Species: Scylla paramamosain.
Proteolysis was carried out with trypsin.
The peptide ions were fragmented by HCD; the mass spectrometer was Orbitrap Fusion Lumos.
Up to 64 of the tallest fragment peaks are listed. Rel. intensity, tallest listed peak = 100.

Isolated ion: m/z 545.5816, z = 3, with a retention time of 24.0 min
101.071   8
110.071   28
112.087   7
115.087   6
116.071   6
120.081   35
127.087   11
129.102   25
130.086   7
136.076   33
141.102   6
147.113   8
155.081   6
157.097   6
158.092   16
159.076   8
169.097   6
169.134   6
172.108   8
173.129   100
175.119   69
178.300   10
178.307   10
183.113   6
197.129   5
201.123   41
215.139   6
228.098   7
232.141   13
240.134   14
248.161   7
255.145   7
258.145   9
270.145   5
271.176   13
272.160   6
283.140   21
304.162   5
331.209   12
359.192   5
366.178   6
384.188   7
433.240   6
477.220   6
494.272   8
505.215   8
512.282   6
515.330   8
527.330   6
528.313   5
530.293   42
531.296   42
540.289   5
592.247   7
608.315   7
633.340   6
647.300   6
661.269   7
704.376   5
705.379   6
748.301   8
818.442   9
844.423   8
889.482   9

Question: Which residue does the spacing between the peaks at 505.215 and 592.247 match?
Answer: That is a gap of 87.032, so it matches serine (S) (residue mass 87.032).

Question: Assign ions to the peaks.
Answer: [(175.119, "y1+ +R"), (232.141, "y2+ +G"), (331.209, "y3+ +V"), (494.272, "y4+ +Y"), (608.315, "y5+ +N"), (505.215, "b4+"), (592.247, "b5+ +S"), (158.092, "y1-NH3+"), (661.269, "b6-H2O+"), (748.301, "b7-H2O+"), (477.220, "a4+"), (101.071, "Q immonium"), (110.071, "H immonium"), (112.087, "R-NH3 immonium"), (120.081, "F immonium"), (136.076, "Y immonium")]

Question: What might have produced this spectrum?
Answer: {"(pyro)-QQQHSSSFNNYVGR": "firm, 99%"}

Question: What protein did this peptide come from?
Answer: Clotting protein (A0A3G1VUM8), residues 1109 to 1122; the same sequence is also encoded elsewhere (other genes: 1).

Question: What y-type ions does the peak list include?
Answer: y1, y2, y3, y4 and y5.